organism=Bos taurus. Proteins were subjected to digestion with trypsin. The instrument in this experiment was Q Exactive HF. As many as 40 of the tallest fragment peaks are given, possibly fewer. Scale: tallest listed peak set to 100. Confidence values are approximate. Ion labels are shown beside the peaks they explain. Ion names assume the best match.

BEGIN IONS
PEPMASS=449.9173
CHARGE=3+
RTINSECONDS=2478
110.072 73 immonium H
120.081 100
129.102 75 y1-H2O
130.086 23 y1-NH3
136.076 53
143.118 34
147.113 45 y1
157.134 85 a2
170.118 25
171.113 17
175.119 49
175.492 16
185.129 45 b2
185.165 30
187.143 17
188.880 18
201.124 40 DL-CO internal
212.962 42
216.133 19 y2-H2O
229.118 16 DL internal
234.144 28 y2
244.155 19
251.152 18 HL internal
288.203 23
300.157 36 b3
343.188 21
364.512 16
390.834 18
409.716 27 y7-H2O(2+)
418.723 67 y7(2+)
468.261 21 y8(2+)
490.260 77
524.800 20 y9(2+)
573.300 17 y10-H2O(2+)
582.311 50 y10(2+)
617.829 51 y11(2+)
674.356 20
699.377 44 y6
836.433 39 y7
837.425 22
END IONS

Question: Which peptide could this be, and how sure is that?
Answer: LADLVHSHLQSK
Conf.: near certain, 99%